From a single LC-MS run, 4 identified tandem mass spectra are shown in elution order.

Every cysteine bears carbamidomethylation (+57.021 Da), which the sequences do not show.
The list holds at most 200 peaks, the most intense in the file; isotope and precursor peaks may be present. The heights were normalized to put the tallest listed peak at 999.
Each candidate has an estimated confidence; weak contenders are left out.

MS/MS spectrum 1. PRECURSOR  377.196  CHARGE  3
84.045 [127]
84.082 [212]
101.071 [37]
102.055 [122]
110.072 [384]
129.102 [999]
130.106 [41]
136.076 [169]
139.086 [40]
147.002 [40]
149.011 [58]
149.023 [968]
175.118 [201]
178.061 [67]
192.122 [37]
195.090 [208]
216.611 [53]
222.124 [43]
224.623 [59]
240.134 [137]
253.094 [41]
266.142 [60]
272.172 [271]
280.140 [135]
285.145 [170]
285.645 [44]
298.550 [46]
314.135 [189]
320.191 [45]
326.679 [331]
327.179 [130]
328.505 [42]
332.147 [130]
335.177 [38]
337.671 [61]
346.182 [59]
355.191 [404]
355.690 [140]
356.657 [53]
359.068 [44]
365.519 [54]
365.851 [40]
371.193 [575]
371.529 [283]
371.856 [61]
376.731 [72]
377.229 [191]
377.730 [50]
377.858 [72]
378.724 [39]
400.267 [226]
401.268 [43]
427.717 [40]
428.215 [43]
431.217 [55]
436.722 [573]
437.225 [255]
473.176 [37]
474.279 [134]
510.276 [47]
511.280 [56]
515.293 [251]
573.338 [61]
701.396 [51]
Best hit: EKYGHDKPR, very high
Interpreted peaks: 84.045 [imm. E-H2O] | 84.082 [imm. K-NH3] | 102.055 [a1] | 110.072 [imm. H] | 136.076 [imm. Y] | 175.118 [y1] | 192.122 [y3-NH3++] | 195.090 [internal GH] | 240.134 [b2-H2O] | 253.094 [internal HD] | 272.172 [y2] | 326.679 [y5++] | 327.179 [y5++ isotope] | 346.182 [y6-H2O++] | 355.191 [y6++] | 355.690 [y6++ isotope] | 356.657 [b6-H2O++] | 371.193 [p-H2O+++] | 371.529 [p-H2O+++ isotope] | 400.267 [y3] | 401.268 [y3 isotope] | 427.717 [y7-H2O++] | 428.215 [y7-H2O++ isotope] | 436.722 [y7++] | 437.225 [y7++ isotope] | 473.176 [internal YGHD] | 515.293 [y4]

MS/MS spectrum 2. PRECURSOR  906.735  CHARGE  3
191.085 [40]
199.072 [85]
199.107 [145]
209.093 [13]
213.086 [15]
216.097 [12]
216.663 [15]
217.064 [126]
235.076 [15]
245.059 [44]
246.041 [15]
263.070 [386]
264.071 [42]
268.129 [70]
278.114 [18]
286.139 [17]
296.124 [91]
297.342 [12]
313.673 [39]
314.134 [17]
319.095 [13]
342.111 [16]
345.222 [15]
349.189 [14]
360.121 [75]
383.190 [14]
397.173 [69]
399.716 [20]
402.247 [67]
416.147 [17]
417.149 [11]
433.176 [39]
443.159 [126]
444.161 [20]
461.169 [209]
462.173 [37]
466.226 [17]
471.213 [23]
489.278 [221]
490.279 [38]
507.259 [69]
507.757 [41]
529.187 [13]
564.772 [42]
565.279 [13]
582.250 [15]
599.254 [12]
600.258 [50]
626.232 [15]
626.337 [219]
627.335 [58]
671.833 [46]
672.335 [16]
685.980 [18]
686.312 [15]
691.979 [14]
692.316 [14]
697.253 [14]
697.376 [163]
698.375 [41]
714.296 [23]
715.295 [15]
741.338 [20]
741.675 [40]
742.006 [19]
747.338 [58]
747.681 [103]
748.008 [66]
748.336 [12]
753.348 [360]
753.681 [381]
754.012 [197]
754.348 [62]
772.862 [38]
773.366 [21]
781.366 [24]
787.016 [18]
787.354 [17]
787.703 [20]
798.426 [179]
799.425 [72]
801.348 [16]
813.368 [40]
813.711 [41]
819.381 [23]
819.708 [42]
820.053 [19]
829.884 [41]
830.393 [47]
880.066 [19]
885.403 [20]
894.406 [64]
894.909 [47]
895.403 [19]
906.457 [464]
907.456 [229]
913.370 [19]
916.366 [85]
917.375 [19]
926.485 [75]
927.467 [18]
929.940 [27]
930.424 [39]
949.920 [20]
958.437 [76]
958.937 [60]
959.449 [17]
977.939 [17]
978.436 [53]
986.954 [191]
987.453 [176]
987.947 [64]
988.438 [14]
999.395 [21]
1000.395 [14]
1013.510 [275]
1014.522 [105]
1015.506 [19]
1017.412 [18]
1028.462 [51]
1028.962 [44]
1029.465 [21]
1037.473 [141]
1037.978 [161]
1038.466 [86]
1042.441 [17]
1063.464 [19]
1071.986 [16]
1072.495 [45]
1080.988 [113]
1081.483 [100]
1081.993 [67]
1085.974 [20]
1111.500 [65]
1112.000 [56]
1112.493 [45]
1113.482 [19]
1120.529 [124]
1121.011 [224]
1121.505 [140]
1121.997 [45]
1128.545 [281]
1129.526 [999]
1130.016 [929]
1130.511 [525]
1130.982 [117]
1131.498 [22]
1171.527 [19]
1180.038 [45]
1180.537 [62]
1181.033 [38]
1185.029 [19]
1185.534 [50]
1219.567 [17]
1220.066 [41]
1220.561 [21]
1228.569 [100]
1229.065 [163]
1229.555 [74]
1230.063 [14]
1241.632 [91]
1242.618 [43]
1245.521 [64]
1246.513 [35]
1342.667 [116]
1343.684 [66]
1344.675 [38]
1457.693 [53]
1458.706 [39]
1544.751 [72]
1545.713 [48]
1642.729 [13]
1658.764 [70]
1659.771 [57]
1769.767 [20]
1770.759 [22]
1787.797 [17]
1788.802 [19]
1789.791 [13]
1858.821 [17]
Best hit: M(ox)DPTPSTGGAENSDTIDSQTAHSGGLR, very high
Interpreted peaks: 199.072 [b2-CH4SO] | 199.107 [internal PT] | 213.086 [internal DP] | 216.097 [internal SQ] | 235.076 [a2] | 245.059 [b2-H2O] | 263.070 [b2] | 264.071 [b2 isotope] | 268.129 [internal TPS-H2O] | 286.139 [internal TPS] | 296.124 [b3-CH4SO] | 313.673 [y6++] | 314.134 [internal DPT] | 342.111 [b3-H2O] | 345.222 [y3] | 349.189 [y7++] | 360.121 [b3] | 383.190 [internal PTPS] | 397.173 [b4-CH4SO] | 399.716 [y8++] | 402.247 [y4] | 433.176 [a4] | 443.159 [b4-H2O] | 444.161 [b4-H2O isotope] | 461.169 [b4] | 462.173 [b4 isotope] | 489.278 [y5] | 490.279 [y5 isotope] | 507.259 [y10++] | 507.757 [y10++ isotope] | 564.772 [y11++] | 565.279 [y11++ isotope] | 626.337 [y6] | 627.335 [y6 isotope] | 671.833 [y13++] | 672.335 [y13++ isotope] | 697.376 [y7] | 698.375 [y7 isotope] | 772.862 [y15++] | 773.366 [y15++ isotope] | 798.426 [y8] | 799.425 [y8 isotope] | 819.381 [y25+++] | 829.884 [y16++] | 830.393 [y16++ isotope] | 885.403 [y17-H2O++] | 894.406 [y17++] | 894.909 [y17++ isotope] | 895.403 [y17++ 2nd isotope] | 913.370 [b10-H2O] | 926.485 [y9] | 929.940 [y18++] | 949.920 [y19-NH3++] | 958.437 [y19++] | 958.937 [y19++ isotope] | 977.939 [y20-H2O++] | 978.436 [y20-NH3++] | 986.954 [y20++] | 987.453 [y20++ isotope] | 987.947 [y20++ 2nd isotope] | 1013.510 [y10] | 1014.522 [y10 isotope] | 1028.462 [y21-H2O++] | 1028.962 [y21-H2O++ isotope] | 1029.465 [y21-H2O++ 2nd isotope] | 1037.473 [y21++] | 1037.978 [y21++ isotope] | 1071.986 [y22-H2O++] | 1072.495 [y22-NH3++] | 1080.988 [y22++] | 1081.483 [y22++ isotope] | 1081.993 [y22++ 2nd isotope] | 1111.500 [y11-NH3] | 1120.529 [y23-H2O++] | 1121.011 [y23-NH3++] | 1121.505 [y23-NH3++ isotope] | 1121.997 [y23-NH3++ 2nd isotope] | 1128.545 [y11] | 1129.526 [y23++] | 1171.527 [y24-NH3++] | 1180.038 [y24++] | 1180.537 [y24++ isotope] | 1181.033 [y24++ 2nd isotope] | 1219.567 [y25-H2O++] | 1220.066 [y25-NH3++] | 1220.561 [y25-NH3++ isotope] | 1228.569 [y25++] | 1229.065 [y25++ isotope] | 1241.632 [y12] | 1342.667 [y13] | 1457.693 [y14] | 1458.706 [y14 isotope] | 1544.751 [y15] | 1658.764 [y16] | 1659.771 [y16 isotope] | 1769.767 [y17-H2O] | 1770.759 [y17-H2O isotope] | 1787.797 [y17] | 1788.802 [y17 isotope] | 1789.791 [y17 2nd isotope] | 1858.821 [y18]

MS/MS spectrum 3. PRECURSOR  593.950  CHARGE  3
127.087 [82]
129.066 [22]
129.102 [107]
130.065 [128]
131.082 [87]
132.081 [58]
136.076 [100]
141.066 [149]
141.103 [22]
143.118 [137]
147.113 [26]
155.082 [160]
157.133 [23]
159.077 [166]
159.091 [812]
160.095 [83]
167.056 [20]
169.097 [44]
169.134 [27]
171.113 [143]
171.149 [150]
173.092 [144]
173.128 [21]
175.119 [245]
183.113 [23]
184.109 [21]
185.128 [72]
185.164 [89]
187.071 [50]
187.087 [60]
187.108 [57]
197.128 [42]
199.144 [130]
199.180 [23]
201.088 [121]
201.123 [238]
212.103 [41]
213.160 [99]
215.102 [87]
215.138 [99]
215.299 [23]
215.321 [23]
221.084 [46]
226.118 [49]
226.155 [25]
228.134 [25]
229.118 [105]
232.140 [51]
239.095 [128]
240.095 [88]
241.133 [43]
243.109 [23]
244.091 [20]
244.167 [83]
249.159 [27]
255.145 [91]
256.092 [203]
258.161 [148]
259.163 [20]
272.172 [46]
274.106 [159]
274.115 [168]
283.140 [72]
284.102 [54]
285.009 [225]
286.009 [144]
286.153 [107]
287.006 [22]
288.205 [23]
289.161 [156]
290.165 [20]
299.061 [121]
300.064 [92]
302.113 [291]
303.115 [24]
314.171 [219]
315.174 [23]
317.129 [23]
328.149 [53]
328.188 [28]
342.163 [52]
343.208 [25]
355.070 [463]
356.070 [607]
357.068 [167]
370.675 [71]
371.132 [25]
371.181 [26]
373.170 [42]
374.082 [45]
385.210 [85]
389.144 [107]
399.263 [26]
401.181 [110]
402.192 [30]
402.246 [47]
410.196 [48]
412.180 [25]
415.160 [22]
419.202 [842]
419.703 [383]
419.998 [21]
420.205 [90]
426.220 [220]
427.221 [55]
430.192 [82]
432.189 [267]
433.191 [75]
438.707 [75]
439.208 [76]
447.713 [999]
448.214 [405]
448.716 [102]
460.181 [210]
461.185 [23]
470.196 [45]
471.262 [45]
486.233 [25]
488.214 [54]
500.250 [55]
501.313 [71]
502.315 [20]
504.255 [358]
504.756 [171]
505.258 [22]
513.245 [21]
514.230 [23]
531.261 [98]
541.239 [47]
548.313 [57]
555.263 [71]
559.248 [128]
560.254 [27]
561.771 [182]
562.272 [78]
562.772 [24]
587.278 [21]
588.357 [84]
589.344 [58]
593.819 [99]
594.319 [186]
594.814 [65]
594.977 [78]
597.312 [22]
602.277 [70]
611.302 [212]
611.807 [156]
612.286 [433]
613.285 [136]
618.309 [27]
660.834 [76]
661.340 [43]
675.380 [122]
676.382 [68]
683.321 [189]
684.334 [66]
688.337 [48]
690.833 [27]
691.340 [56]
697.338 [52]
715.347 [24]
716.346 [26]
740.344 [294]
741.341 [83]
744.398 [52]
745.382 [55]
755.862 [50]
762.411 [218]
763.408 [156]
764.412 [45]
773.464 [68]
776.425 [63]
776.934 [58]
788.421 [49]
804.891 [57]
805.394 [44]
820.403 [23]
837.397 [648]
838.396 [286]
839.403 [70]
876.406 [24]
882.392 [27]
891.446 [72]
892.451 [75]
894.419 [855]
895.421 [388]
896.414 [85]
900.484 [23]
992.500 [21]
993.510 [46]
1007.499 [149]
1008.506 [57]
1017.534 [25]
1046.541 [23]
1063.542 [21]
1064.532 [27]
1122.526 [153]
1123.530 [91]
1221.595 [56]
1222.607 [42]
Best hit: ASDWVVDIGPGAGEHGGR, very high
Interpreted peaks: 127.087 [internal GP-CO] | 129.066 [internal GA] | 131.082 [a2] | 141.066 [b2-H2O] | 143.118 [internal IG-CO] | 155.082 [internal GP] | 159.077 [b2] | 159.091 [imm. W] | 160.095 [imm. W isotope] | 171.113 [internal IG] | 171.149 [internal VV-CO] | 175.119 [y1] | 187.071 [internal GE] | 187.108 [internal VD-CO] | 199.144 [internal VV] | 201.123 [internal DI-CO] | 212.103 [internal GPG] | 215.102 [internal VD] | 226.118 [internal PGA] | 229.118 [internal DI] | 232.140 [y2] | 256.092 [b3-H2O] | 258.161 [internal WV-CO] | 259.163 [internal WV-CO isotope] | 274.106 [b3] | 283.140 [internal GPGA] | 286.153 [internal WV] | 289.161 [y3] | 290.165 [y3 isotope] | 302.113 [internal DW] | 303.115 [internal DW isotope] | 314.171 [internal VVD] | 315.174 [internal VVD isotope] | 328.188 [internal VDI] | 342.163 [y7++] | 370.675 [y8++] | 371.132 [internal SDW-H2O] | 385.210 [internal VDIG] | 389.144 [internal SDW] | 401.181 [internal DWV] | 410.196 [y9-H2O++] | 412.180 [internal PGAGE] | 419.202 [y9++] | 419.703 [y9++ isotope] | 420.205 [y9++ 2nd isotope] | 426.220 [y4] | 427.221 [y4 isotope] | 432.189 [a4] | 433.191 [a4 isotope] | 438.707 [y10-H2O++] | 439.208 [y10-H2O++ isotope] | 447.713 [y10++] | 448.214 [y10++ isotope] | 448.716 [y10++ 2nd isotope] | 460.181 [b4] | 461.185 [b4 isotope] | 488.214 [internal SDWV] | 500.250 [internal DWVV] | 504.255 [y11++] | 504.756 [y11++ isotope] | 505.258 [y11++ 2nd isotope] | 541.239 [b5-H2O] | 555.263 [y5] | 559.248 [b5] | 560.254 [b5 isotope] | 561.771 [y12++] | 562.272 [y12++ isotope] | 562.772 [y12++ 2nd isotope] | 611.302 [y13++] | 611.807 [y13++ isotope] | 612.286 [y6] | 613.285 [y6 isotope] | 660.834 [y14++] | 661.340 [y14++ isotope] | 683.321 [y7] | 740.344 [y8] | 741.341 [y8 isotope] | 837.397 [y9] | 838.396 [y9 isotope] | 839.403 [y9 2nd isotope] | 876.406 [y10-H2O] | 894.419 [y10] | 895.421 [y10 isotope] | 1007.499 [y11] | 1008.506 [y11 isotope] | 1122.526 [y12] | 1123.530 [y12 isotope] | 1221.595 [y13] | 1222.607 [y13 isotope]

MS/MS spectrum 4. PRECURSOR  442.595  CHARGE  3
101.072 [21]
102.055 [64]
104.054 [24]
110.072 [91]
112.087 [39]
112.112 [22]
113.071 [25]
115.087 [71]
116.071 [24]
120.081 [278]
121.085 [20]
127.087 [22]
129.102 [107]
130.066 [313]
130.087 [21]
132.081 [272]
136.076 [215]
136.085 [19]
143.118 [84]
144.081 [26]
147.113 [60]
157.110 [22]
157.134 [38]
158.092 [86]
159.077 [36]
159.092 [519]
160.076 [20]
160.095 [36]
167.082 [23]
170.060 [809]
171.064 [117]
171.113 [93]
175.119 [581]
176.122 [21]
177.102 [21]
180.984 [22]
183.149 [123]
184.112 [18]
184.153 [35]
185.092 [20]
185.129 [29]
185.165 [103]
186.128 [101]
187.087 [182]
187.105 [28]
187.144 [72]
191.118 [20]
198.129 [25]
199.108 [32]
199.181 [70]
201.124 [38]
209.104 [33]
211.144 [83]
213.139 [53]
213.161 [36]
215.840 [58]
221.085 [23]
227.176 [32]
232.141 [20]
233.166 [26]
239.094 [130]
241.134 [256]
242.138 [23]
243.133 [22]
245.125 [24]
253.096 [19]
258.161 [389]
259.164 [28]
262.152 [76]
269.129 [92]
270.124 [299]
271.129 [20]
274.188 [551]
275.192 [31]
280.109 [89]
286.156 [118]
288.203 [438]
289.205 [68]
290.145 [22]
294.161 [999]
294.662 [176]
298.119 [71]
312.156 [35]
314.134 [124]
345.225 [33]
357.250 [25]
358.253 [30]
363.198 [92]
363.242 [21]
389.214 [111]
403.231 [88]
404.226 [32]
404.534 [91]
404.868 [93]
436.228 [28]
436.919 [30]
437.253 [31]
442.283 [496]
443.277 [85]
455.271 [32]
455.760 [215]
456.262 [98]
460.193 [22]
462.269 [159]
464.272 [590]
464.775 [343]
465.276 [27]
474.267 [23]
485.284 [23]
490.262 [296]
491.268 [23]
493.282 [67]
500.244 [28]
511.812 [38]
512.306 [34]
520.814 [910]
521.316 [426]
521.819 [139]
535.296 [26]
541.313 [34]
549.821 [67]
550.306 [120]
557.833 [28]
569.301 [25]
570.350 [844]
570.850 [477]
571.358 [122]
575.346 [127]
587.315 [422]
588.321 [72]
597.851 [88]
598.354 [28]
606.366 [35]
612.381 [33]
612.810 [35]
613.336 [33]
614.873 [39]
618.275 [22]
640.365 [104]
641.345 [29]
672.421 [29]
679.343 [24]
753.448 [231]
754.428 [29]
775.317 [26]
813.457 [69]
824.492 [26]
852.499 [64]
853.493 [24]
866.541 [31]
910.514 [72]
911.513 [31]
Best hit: WVLPSLRGELR, very high
Interpreted peaks: 102.055 [imm. E] | 112.087 [imm. R-NH3] | 157.110 [y1-H2O] | 158.092 [y1-NH3] | 159.092 [imm. W] | 160.095 [imm. W isotope] | 175.119 [y1] | 176.122 [y1 isotope] | 258.161 [a2] | 259.164 [a2 isotope] | 286.156 [b2] | 288.203 [y2] | 289.205 [y2 isotope] | 436.919 [p-NH3+++] | 437.253 [p-NH3+++ isotope] | 455.271 [b8++] | 455.760 [y8-NH3++] | 456.262 [y8-NH3++ isotope] | 464.272 [y8++] | 464.775 [y8++ isotope] | 465.276 [y8++ 2nd isotope] | 474.267 [y4] | 511.812 [y9-H2O++] | 512.306 [y9-NH3++] | 520.814 [y9++] | 521.316 [y9++ isotope] | 521.819 [y9++ 2nd isotope] | 570.350 [y10++] | 570.850 [y10++ isotope] | 613.336 [y5-NH3] | 813.457 [y7-NH3] | 910.514 [y8-NH3] | 911.513 [y8-NH3 isotope]
Probably mixed in: VGLRDVLLVTSR (3+), giving 262.152 [y2] | 363.198 [y3] | 462.269 [y4] | 541.313 [b5] | 866.541 [b8]

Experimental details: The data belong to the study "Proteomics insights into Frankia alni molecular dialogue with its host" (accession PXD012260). Species of origin: Frankia alni ACN14a. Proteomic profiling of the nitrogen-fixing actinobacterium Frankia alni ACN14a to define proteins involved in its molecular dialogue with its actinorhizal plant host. The proteins had been digested by trypsin. The instrument was Q Exactive.